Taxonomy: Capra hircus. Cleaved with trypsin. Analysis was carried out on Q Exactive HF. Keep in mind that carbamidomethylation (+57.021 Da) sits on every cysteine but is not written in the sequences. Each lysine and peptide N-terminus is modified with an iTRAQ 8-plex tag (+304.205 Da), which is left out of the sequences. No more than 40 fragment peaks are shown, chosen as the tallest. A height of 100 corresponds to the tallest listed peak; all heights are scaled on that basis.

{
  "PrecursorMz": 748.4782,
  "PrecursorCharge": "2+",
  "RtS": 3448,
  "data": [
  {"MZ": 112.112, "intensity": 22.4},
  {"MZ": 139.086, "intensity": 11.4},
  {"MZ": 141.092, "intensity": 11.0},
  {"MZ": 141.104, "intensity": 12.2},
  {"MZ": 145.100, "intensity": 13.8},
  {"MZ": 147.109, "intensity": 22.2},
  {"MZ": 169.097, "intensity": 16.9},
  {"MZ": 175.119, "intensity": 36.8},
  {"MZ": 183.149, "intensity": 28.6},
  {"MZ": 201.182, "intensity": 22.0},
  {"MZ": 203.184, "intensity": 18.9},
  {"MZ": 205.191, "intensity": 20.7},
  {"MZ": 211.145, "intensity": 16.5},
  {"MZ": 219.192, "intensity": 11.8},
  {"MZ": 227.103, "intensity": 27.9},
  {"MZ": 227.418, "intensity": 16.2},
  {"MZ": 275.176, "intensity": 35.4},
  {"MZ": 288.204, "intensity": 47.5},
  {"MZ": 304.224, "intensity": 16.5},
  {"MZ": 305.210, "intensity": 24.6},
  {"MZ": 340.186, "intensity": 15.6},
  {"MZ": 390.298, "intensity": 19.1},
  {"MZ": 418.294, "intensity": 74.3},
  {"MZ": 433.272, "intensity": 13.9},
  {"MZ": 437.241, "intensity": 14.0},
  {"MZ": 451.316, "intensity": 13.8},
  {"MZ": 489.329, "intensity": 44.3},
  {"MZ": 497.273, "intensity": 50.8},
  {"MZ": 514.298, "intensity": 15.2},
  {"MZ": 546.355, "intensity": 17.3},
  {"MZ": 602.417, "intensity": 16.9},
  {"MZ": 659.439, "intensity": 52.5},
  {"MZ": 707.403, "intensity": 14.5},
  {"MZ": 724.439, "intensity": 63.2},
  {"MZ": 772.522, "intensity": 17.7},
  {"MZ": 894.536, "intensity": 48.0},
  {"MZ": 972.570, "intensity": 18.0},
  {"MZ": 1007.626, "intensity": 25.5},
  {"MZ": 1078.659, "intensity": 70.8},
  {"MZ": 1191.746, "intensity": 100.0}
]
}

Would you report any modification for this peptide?
None.

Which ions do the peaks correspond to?
y1 +R	175.119
y2 +L	288.204
y4 +PE	514.298
y6 +PL	724.439
y8 +GI	894.536
y9 +L	1007.626
y10 +A	1078.659
b1 +L	418.294
b2 +A	489.329
b3 +L	602.417
b4 +G	659.439
b5 +I	772.522
y4-NH3	497.273
y6-NH3	707.403
a1	390.298
internal IP-CO	183.149
internal IP	211.145
internal PE	227.103
internal LPE	340.186
internal PLPE	437.241
intact tag	305.210

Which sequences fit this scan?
{"LALGIPLPELR": "confident"}

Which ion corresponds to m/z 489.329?
The ion at m/z 489.329 is b2, corresponding to the first 2 residues (LA), charge 1+.

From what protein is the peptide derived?
Multifunctional protein CAD (CAD, A0A452FN95), residues 709 to 719; number of other genes with the same peptide: 8.

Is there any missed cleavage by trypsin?
There are none.